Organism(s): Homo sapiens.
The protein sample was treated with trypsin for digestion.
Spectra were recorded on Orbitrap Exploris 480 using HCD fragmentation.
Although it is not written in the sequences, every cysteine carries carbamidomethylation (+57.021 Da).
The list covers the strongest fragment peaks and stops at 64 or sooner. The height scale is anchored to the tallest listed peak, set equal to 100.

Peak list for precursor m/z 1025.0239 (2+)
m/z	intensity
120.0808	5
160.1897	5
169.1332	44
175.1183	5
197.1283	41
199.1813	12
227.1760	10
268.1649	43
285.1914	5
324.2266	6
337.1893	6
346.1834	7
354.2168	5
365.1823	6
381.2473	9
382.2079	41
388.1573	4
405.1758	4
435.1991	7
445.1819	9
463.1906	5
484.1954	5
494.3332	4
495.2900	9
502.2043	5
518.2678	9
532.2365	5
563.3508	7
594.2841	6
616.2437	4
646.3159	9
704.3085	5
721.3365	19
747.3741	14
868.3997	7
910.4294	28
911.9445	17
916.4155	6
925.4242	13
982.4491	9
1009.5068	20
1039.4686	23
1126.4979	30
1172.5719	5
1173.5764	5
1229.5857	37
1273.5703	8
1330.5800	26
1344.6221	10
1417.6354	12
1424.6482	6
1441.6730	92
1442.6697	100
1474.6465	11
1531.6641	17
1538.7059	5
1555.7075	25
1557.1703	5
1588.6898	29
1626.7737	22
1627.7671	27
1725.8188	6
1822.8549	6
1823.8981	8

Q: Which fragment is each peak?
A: y1 (175.12), a2 (199.18), b2 (227.18), internal PVA (268.16), b3 (324.23), internal LPVA (381.25), internal PVAN (382.21), b5 (494.33), y4 (518.27), internal PDGYV (532.24), internal PVANPD (594.28), y5 (646.32), y12^2 (721.34), y6 (747.37), y7 (910.43), y16^2 (911.94), y8 (1009.51), y9 (1172.57), y9 isotope (1173.58), y10 (1229.59), y11 (1344.62), y12-NH3 (1424.65), y12 (1441.67), y12 isotope (1442.67), y13-NH3 (1538.71), y13 (1555.71), y14 (1626.77), y14 isotope (1627.77), y15 (1725.82), y16 (1822.85)

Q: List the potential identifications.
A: LLPVANPDGYVYTQTQNR (very strong, 99%)

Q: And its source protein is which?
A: Carboxypeptidase A4 (CPA4, Q9UI42), residues 219 to 236.

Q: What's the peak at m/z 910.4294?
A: m/z 910.4294, ion y7, the last 7 residues (YTQTQNR), charge 1+.